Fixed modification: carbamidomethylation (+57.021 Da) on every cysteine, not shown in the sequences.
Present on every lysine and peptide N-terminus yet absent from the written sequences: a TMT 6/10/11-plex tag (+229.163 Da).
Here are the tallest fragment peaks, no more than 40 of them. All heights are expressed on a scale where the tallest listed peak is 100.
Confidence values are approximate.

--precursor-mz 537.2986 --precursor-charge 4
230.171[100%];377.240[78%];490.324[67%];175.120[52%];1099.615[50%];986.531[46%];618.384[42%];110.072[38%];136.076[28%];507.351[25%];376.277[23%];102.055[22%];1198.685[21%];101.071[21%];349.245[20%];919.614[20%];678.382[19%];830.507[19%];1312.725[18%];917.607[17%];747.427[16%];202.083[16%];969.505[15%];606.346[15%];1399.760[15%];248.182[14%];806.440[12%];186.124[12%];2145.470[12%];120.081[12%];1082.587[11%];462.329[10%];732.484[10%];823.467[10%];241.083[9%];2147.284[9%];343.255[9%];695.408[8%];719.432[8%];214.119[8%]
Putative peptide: FLQESNVLYQHNLRR (prob. 0.99)
Monoisotopic mass: 2145.1646 Da
Precursor error: +0.3 ppm
Intensity explained: 81%
Backbone bonds with an ion: 11 of 14
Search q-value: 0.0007
Observed mass: 2145.165 Da
Order taken from the database: H11-R14
Peak identities:
230.171[100%] <tag ion>;377.240[78%] <b1>;490.324[67%] <b2>;175.120[52%] <y1>;1099.615[50%] <y8>;986.531[46%] <y7>;618.384[42%] <b3>;110.072[38%] <H immonium>;136.076[28%] <Y immonium>;507.351[25%] <unassigned>;376.277[23%] <unassigned>;102.055[22%] <E immonium>;1198.685[21%] <y9>;101.071[21%] <Q immonium>;349.245[20%] <a1>;919.614[20%] <unassigned>;678.382[19%] <y5-NH3>;830.507[19%] <unassigned>;1312.725[18%] <y10>;917.607[17%] <unassigned>;747.427[16%] <b4>;202.083[16%] <internal-SN>;969.505[15%] <y7-NH3>;606.346[15%] <unassigned>;1399.760[15%] <y11>;248.182[14%] <unassigned>;806.440[12%] <y6-NH3>;186.124[12%] <internal-NV-CO>;2145.470[12%] <unassigned>;120.081[12%] <F immonium>;1082.587[11%] <y8-NH3>;462.329[10%] <a2>;732.484[10%] <unassigned>;823.467[10%] <y6>;241.083[9%] <unassigned>;2147.284[9%] <unassigned>;343.255[9%] <unassigned>;695.408[8%] <y5>;719.432[8%] <a4>;214.119[8%] <internal-NV>

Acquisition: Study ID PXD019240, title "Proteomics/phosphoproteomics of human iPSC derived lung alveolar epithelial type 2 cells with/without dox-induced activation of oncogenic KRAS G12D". Sampled organism(s): Homo sapiens. Recorded for this sample: strain: iPSC line with NKX2-1 GFP and SFTPC tdTomato reporters; material: iPSC-derived alveolar epithelial type 2 cells; genotype: doxycycline-inducible KRAS G12D in AAVS1; extract: whole proteome; tmt mix: doxycycline vs vehicle. The enzyme used for digestion was trypsin. MS used: Q Exactive HF-X. The peak lists were processed by MaxQuant, which moves fragments of known charge to their 1+ m/z.